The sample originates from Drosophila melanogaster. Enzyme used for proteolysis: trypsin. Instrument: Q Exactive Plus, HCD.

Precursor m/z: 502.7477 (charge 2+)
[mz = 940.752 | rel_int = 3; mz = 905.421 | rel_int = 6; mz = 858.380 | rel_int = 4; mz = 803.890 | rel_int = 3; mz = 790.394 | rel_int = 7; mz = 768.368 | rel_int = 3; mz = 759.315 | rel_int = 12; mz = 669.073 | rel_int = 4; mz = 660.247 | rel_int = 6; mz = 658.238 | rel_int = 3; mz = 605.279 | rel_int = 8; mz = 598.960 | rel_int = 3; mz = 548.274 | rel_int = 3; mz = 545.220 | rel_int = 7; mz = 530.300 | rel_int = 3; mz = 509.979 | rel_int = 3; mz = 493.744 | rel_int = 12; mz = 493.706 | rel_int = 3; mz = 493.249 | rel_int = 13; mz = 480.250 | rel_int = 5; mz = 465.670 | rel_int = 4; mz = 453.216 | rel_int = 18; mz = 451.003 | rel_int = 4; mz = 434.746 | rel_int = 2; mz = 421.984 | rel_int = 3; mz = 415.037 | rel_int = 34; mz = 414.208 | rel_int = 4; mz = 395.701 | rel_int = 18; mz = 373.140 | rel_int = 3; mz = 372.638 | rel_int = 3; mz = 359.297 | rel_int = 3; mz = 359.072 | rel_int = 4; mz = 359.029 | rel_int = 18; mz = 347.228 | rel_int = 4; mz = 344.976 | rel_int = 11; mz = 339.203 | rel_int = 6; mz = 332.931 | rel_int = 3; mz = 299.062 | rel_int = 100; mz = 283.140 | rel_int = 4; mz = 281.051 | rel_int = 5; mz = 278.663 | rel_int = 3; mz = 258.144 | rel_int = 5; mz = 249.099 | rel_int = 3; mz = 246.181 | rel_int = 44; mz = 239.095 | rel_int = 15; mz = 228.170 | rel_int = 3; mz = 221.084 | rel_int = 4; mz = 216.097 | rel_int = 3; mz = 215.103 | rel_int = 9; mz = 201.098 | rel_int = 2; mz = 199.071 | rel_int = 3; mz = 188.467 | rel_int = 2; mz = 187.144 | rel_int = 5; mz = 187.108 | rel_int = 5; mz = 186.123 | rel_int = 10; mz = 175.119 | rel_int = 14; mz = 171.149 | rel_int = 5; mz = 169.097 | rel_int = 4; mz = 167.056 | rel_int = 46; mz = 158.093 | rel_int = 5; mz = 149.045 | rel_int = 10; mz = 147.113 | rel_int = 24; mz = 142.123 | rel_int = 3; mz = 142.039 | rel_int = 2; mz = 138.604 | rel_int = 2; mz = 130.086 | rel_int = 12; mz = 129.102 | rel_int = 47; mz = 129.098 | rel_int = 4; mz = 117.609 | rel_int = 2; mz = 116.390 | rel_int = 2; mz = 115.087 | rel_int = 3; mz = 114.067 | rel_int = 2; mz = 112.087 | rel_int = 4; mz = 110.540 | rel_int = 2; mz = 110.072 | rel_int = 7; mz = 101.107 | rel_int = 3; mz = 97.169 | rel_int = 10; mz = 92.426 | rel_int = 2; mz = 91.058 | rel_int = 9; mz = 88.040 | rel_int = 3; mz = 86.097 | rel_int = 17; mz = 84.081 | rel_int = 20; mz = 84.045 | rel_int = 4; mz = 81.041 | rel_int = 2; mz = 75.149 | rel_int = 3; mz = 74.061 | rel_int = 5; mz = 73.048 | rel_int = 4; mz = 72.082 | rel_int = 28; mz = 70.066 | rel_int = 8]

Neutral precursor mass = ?
The m/z less the proton mass (1.00728), all multiplied by 2, is 1003.481 Da.

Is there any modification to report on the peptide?
No, there is none to report.

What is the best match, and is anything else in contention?
VDGKDEDVK (0.95)

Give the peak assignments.
72.082: Imm-V
84.045: Imm-E-H2O
84.081: Imm-K-NH3
88.040: Imm-D
101.107: Imm-K
129.102: y1-H2O
130.086: y1-NH3
147.113: y1
187.108: a2
215.103: b2
228.170: y2-H2O
246.181: y2
395.701: y7++
453.216: y8++
493.744: precursor-H2O++
605.279: y5
759.315: b7
790.394: y7
858.380: b8
905.421: y8

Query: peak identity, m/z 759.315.
m/z 759.315 is labelled b7, which refers to the first 7 residues (VDGKDED), charge 1+.

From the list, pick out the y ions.
y1, y2, y5, y7 and y8.

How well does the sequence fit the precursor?
Calculated m/z 502.7484 implies an error of -1.3 ppm.